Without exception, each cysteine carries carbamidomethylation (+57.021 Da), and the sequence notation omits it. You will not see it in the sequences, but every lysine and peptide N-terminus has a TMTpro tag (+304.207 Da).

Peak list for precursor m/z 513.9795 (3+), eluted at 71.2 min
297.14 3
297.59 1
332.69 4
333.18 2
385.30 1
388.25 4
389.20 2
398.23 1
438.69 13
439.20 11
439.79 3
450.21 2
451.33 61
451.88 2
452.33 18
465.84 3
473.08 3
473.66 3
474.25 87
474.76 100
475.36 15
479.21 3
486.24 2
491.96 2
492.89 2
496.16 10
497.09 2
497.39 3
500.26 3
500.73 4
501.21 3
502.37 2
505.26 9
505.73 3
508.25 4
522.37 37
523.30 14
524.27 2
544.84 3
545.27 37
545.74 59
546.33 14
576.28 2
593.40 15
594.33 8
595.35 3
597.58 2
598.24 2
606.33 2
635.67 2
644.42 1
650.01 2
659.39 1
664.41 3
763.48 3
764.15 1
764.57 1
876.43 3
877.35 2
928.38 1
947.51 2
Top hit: TLDELAAAK
P(correct): 0.99
Modified residues: only the fixed ones
Monoisotopic mass: 1538.9165 Da
Backbone bonds with an ion: 5 of 8
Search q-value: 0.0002
Source protein: Aldo-keto reductase (KY5_1377, A0A291Q4G3)
Protein positions: 247-255
Species: Streptomyces formicae
Residues whose order the peaks leave open: T1-E4
Fragment assignments: b6++ (474.76); y1 (451.33); b8++ (545.74); y2 (522.37); y3 (593.40); y2 isotope (523.30); b5++ (438.69); y2-NH3 (505.26); y4++ (332.69); b4 (763.48); b5 (876.43); y4 (664.41); a3 (606.33); b5 isotope (877.35); b6 (947.51)

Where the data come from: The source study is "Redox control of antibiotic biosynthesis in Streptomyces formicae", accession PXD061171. The sample derives from Streptomyces formicae. Experimental condition: material: whole-cell biomass; medium: SFM agar; time: 5 days growth. Enzymatic digestion was performed using trypsin. Mass spectrometer: Orbitrap Eclipse. Fragmentation method: CID. Expect fragment mass errors of up to 0.5 m/z.